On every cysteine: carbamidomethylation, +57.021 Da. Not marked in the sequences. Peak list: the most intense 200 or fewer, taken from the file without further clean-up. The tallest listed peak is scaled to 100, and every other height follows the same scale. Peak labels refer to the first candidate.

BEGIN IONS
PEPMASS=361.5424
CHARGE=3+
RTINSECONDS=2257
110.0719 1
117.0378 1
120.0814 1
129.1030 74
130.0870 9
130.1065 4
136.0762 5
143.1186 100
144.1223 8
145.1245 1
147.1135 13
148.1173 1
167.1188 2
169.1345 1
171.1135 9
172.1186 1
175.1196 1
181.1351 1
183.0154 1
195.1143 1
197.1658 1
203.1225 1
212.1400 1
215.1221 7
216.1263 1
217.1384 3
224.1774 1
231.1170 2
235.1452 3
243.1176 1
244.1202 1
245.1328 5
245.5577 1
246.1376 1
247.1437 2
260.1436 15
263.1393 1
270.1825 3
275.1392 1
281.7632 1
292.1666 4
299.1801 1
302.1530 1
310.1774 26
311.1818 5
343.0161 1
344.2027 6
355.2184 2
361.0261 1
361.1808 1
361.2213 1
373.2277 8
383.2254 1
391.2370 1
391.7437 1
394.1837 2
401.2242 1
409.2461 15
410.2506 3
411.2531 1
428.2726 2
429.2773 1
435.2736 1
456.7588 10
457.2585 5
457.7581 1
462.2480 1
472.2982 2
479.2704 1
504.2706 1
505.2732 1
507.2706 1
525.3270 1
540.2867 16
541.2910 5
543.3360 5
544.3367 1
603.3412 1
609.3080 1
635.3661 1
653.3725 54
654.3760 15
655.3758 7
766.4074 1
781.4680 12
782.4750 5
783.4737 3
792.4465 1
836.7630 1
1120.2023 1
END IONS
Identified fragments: y1 +K (147.1135); y2 +Y (310.1774); y3 +V (409.2461); y4 +M (540.2867); y5 +I (653.3725); y6 +K (781.4680); y6++ (391.2370); y7++ +M (456.7588); b2 +GI (171.1135); b3 +M (302.1530); b5 +KI (543.3360); y1-H2O (129.1030); y1-NH3 (130.0870); y2-H2O (292.1666); b5-H2O (525.3270); a2 (143.1186); internal MV-CO (203.1225); internal IM-CO (217.1384); internal MV (231.1170); internal VY-CO (235.1452); internal IM (245.1328); internal MK (260.1436); internal VY (263.1393); internal IMV (344.2027); internal IMK (373.2277); internal MVY (394.1837); internal KIMV (472.2982); internal MKIM (504.2706); Y immonium (136.0762); y1-H2O M+1 (130.1065); a2 M+1 (144.1223); a2 M+2 (145.1245); y1 M+1 (148.1173); b2 M+1 (172.1186); internal IM M+1 (246.1376); y2 M+1 (311.1818); y3 M+1 (410.2506); y3 M+2 (411.2531); y7++ M+1 (457.2585); y7++ M+2 (457.7581); y4 M+1 (541.2910); b5 M+1 (544.3367); y5 M+1 (654.3760); y5 M+2 (655.3758); y6 M+1 (782.4750); y6 M+2 (783.4737)
Likeliest peptide: GIMKIMVYK
Certainty: 99%
Molecular formula: C50H87N11O11S2 | Explained intensity: 91% | Source protein: Mediator of RNA polymerase II transcription subunit 18 (MED18, Q9BUE0) | Protein positions: 139-147 | Organism: Homo sapiens | Residues whose order the peaks leave open: G1-I2

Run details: Organism: Homo sapiens. The digest was prepared with trypsin. Fragmentation used: HCD.